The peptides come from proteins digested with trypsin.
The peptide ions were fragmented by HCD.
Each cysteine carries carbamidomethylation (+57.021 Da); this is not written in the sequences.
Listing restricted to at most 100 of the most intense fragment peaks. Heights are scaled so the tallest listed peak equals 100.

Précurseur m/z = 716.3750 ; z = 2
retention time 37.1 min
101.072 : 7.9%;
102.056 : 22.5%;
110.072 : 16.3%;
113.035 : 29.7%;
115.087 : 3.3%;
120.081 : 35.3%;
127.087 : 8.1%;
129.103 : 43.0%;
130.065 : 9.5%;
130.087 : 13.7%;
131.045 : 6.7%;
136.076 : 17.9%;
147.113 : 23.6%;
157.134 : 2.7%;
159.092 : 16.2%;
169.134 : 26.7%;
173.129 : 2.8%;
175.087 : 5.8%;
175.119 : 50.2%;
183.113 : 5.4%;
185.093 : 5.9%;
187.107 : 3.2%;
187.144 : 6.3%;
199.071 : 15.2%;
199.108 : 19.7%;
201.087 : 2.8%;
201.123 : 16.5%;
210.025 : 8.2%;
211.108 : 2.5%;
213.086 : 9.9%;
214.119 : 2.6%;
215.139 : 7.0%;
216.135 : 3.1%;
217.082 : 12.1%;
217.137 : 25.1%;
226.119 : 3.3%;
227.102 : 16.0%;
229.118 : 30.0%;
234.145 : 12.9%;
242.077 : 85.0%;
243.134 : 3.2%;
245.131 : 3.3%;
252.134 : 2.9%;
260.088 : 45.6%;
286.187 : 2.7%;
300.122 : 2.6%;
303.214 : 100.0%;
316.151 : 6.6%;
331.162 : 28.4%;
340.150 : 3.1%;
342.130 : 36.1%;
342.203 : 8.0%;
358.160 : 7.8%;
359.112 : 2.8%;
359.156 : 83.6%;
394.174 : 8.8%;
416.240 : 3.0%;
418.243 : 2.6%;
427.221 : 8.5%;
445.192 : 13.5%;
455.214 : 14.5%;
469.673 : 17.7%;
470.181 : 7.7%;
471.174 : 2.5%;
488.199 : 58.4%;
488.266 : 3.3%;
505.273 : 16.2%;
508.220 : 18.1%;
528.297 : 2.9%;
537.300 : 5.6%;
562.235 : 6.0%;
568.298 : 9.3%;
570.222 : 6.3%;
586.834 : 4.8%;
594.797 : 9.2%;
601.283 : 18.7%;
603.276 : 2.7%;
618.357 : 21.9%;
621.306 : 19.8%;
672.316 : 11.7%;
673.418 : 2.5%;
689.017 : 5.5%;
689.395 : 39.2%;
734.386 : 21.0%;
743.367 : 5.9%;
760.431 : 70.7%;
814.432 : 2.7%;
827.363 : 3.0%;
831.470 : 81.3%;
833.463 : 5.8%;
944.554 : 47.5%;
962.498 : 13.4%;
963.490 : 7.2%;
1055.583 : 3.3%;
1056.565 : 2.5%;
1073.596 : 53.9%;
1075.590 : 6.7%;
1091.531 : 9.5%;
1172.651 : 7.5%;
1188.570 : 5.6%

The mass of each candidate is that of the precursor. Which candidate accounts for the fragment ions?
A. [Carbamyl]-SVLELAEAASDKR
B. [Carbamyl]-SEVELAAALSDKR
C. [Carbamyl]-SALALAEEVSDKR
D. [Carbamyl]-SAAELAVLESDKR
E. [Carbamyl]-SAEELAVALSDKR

Choice B ([Carbamyl]-SEVELAAALSDKR).

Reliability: 99%
Ions assigned: 102.056 [E immonium] | 131.045 [b1] | 173.129 [int(LS-CO)] | 175.119 [y1] | 183.113 [int(LS-H2O)] | 201.123 [int(LS)] | 211.108 [int(EV-H2O)] | 214.119 [int(AAA)] | 215.139 [int(EL-CO)] | 229.118 [int(EV)] | 242.077 [b2-H2O] | 243.134 [int(EL)] | 260.088 [b2] | 286.187 [y2-NH3] | 303.214 [y2] | 316.151 [int(LSD)] | 331.162 [a3] | 340.150 [int(EVE-H2O)] | 342.203 [int(VEL)] | 358.160 [int(EVE)] | 359.156 [b3] | 416.240 [y8++] | 418.243 [y3] | 488.199 [b4] | 505.273 [y4] | 528.297 [y10-H2O++] | 537.300 [y10++] | 586.834 [y11++] | 601.283 [b5] | 618.357 [y5] | 672.316 [b6] | 689.395 [y6] | 760.431 [y7] | 831.470 [y8] | 944.554 [y9] | 1055.583 [y10-H2O] | 1056.565 [y10-NH3] | 1073.596 [y10]